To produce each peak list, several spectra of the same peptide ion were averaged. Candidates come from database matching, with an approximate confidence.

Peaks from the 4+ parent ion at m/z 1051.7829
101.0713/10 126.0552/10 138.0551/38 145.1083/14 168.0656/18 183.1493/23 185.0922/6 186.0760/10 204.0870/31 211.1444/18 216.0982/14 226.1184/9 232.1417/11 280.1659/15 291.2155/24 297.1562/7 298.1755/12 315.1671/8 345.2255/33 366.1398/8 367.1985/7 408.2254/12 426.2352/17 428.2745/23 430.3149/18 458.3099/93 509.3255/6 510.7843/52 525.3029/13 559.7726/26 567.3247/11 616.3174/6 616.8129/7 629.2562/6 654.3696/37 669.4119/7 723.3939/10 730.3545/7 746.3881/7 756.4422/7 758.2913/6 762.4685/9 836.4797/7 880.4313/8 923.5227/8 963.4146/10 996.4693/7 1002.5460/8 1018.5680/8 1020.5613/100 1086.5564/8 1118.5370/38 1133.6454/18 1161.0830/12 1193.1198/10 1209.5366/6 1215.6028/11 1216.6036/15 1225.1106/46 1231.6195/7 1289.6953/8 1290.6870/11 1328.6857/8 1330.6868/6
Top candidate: [+144.1021]-SLLPNSSQDELM[+15.9949]EVEK[+144.1021]SEQPLSQVLPSLS[+79.9663]PEHK[+144.1021] [98%]
Elemental formula: C170[13C]9H296N44[15N]3O64PS | Monoisotopic mass: 4203.1024 Da | Explained intensity: 76% | Backbone bonds with an ion: 16 of 32 | From protein: Serine/arginine repetitive matrix protein 2 (Srrm2, Q8BTI8) | Organism: Mus musculus | Residues the ladder does not order: P4-N5, S7-D9, M12-E18, P20-Q23, P26-S29, P30-E31
Matched peaks: 1020.5613 = y8-H3PO4, 458.3099 = b3, 510.7843 = y8-H3PO4++, 1225.1106 = b19++, 1118.5370 = y8, 654.3696 = y4, 345.2255 = b2, 559.7726 = y8++, 291.2155 = y1, 183.1493 = internal-LP-CO, 428.2745 = y2, 1133.6454 = y9-H3PO4, 430.3149 = a3, 211.1444 = internal-LP, 426.2352 = internal-QPLS, 280.1659 = internal-PLS-H2O, 1216.6036 = b19-NH3++, 216.0982 = internal-SQ, 145.1083 = whole tag, 525.3029 = internal-PLSQV, 1161.0830 = b18++, 298.1755 = internal-PLS, 232.1417 = b1, 1215.6028 = b10, 567.3247 = y9-H3PO4++, 101.0713 = Q immonium, 723.3939 = y5-H3PO4, 226.1184 = internal-QP, 1328.6857 = b11, 1086.5564 = b9, 315.1671 = internal-SQV, 756.4422 = b6, 836.4797 = y6-H3PO4, 1231.6195 = y9, 616.8129 = y9++ isotope, 669.4119 = b5, 297.1562 = internal-SQV-H2O, 185.0922 = internal-PS, 629.2562 = internal-PNSSQD, 616.3174 = y9++, 1330.6868 = y10

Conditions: Taxonomy: Mus musculus. For these spectra the fragmentation method was HCD.